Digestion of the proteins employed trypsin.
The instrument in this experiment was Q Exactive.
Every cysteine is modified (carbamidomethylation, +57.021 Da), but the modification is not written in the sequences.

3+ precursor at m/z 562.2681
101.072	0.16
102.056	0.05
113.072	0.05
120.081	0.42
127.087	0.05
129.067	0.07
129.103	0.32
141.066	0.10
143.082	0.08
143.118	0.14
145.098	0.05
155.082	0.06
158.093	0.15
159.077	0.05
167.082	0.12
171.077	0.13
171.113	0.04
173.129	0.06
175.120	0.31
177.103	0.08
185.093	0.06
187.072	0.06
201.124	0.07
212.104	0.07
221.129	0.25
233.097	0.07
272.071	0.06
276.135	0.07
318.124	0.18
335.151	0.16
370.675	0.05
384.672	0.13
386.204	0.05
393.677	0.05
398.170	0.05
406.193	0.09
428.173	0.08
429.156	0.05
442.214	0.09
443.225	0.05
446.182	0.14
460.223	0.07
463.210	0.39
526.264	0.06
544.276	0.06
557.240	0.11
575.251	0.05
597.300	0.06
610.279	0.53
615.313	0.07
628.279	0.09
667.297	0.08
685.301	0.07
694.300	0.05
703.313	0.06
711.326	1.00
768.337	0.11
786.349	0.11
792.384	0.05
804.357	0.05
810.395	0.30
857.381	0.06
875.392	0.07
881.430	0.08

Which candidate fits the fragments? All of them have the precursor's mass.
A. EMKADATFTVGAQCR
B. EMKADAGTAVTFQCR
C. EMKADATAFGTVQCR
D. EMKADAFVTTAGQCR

EMKADAGTAVTFQCR, choice B. How many b and y ions does each candidate match? 5 for A, 12 for B, 5 for C and 5 for D.

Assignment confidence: high, 99%
What each peak is:
  101.072 Q immonium
  102.056 a1
  120.081 F immonium
  129.067 internal-AG
  141.066 internal-GT-H2O
  143.118 internal-AV-CO
  158.093 y1-NH3
  159.077 internal-GT
  171.113 internal-AV
  173.129 internal-VT-CO
  175.120 y1
  187.072 internal-AD
  201.124 internal-VT
  233.097 a2
  276.135 internal-FQ
  318.124 y2-NH3
  335.151 y2
  386.204 internal-KADA
  393.677 b8-H2O 2+
  442.214 b4-H2O
  446.182 y3-NH3
  460.223 b4
  463.210 y3
  557.240 b5-H2O
  575.251 b5
  610.279 y4
  628.279 b6-H2O
  685.301 b7-H2O
  694.300 y5-NH3
  703.313 b7
  711.326 y5
  786.349 b8-H2O
  792.384 y6-H2O
  804.357 b8
  810.395 y6
  857.381 b9-H2O
  875.392 b9
  881.430 y7